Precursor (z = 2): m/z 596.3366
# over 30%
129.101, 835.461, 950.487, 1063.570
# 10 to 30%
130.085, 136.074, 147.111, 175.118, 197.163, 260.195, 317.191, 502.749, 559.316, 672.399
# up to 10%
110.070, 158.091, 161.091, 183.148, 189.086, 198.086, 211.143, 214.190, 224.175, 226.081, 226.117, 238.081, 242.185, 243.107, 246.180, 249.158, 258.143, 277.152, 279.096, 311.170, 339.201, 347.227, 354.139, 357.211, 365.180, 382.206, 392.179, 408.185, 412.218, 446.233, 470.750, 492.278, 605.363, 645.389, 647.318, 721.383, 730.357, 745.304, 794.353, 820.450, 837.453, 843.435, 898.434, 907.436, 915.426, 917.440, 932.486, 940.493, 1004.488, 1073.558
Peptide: KIDYILEAAR, probability 0.99
PTMs: none
Mass error: -6.1 ppm
Share of listed intensity explained: 50%
Protein: Nitroreductase (Fjoh_4487, A5FBD8)
Organism: Flavobacterium johnsoniae
Precursor neutral mass: 1190.659 Da
Specificity: one end was not made by the enzyme
Fragment matches:
m/z 136.074: Y immonium
m/z 158.091: y1-NH3+
m/z 175.118: y1+
m/z 214.190: a2+
m/z 224.175: b2-H2O+
m/z 242.185: b2+
m/z 249.158: internal YI-CO
m/z 277.152: internal YI
m/z 279.096: internal DY
m/z 317.191: y3+
m/z 339.201: b3-H2O+
m/z 357.211: b3+
m/z 392.179: internal IDY
m/z 446.233: y4+
m/z 559.316: y5+
m/z 672.399: y6+
m/z 835.461: y7+
m/z 950.487: y8+
m/z 1063.570: y9+

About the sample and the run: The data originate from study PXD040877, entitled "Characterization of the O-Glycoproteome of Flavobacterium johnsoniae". Source species: Flavobacterium johnsoniae UW101. The sample: strain: UW101; material: soluble fraction; extract: SDS-PAGE gel bands, trypsin digest. The proteins had been digested by trypsin. What were the spectra measured on? Orbitrap Fusion Lumos.